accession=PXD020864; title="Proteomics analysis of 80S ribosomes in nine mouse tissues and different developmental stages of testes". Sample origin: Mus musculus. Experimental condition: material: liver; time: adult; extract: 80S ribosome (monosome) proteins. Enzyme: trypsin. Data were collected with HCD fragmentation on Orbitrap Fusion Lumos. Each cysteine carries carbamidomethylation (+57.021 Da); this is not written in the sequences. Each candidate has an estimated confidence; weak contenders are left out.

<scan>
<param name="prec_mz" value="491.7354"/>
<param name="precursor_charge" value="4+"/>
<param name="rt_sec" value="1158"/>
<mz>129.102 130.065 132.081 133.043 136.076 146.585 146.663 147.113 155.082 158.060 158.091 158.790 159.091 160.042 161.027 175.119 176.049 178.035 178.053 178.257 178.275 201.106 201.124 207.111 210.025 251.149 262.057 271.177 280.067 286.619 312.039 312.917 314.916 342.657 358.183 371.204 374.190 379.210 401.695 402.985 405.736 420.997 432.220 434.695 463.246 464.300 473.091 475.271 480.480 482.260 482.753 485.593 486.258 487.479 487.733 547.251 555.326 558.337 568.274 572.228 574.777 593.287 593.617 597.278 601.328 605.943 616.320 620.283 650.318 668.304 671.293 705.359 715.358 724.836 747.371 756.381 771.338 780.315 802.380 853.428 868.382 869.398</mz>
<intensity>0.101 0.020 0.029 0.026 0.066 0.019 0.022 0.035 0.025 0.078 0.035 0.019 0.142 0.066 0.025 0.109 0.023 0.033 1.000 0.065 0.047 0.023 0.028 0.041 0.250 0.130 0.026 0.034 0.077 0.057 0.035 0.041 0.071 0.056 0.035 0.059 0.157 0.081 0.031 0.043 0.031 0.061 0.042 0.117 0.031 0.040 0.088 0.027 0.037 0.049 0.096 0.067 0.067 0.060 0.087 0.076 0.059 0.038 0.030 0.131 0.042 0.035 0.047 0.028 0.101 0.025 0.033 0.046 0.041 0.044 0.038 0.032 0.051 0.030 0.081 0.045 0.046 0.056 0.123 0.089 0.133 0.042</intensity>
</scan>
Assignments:
ion	m/z
y1 +R	175.119
y4 +EGA	432.220
y5 +D	547.251
y6^2+ +H	342.657
y7 +S	771.338
y8 +P	868.382
y8^2+	434.695
y11^2+ +HIL	616.320
y13^2+ +GC	724.836
y16^3+ +SNK	593.287
b16^3+	597.278
y1-17	158.091
parent-17^4+	487.479
imm C(cam)	133.043
imm W	159.091
parent-17^4+ M+1	487.733
y16^3+ M+1	593.617
Best hit: WSNKGCHILPSHDEGAR (confidence 99%)
Elemental formula: C83H126N28O26S
Theoretical neutral mass: 1962.9119 Da
Precursor mass error: +0.3 ppm
Intensity explained: 19%
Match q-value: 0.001
Source protein: Polymeric immunoglobulin receptor (Pigr, O70570)
Position in protein: 500-516
Taxon: Mus musculus
Order taken from the database: S2-K4, G5-C6, H7-L9, E14-A16